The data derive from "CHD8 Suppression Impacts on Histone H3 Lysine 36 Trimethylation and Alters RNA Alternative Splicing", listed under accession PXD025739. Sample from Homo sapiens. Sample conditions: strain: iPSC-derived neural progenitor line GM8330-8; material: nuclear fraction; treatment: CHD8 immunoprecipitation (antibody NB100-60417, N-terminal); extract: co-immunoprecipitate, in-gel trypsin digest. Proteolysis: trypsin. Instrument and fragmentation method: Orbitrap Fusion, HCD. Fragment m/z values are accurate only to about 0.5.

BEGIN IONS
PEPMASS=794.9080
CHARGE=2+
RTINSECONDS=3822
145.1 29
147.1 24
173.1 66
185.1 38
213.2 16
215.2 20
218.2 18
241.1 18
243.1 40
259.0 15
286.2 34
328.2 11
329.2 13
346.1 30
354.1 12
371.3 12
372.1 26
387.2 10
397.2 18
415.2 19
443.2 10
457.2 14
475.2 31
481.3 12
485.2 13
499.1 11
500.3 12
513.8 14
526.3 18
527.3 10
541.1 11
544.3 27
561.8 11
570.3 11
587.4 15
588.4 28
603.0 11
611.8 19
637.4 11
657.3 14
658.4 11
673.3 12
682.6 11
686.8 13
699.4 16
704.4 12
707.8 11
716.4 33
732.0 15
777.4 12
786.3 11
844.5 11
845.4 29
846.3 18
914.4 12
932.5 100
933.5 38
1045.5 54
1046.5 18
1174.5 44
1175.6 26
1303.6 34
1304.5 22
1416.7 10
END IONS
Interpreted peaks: a2 = 145.1, y1 = 147.1, b2 = 173.1, y2 = 218.2, b3 = 286.2, y3-H2O = 328.2, y3-NH3 = 329.2, y3 = 346.1, a4 = 387.2, b4-H2O = 397.2, b4 = 415.2, y4-H2O = 457.2, y4 = 475.2, b5-H2O = 526.3, b5 = 544.3, y5-H2O = 570.3, y5 = 588.4, b6 = 657.3, y6 = 716.4, y7 = 845.4, y7+i = 846.3, y8 = 932.5, y8+i = 933.5, y9 = 1045.5, y9+i = 1046.5, y10 = 1174.5, y10+i = 1175.6, y11 = 1303.6, y11+i = 1304.5, y12 = 1416.7
Best hit: TALEELSEQLEQAK
Confidence: confident, 99%
PTMs: none
Mass error: +1.4 ppm
From protein: Myosin-10 (MYH10, P35580)
Taxon: Homo sapiens
Neutral mass: 1587.801 Da
Termini: one end was not made by the enzyme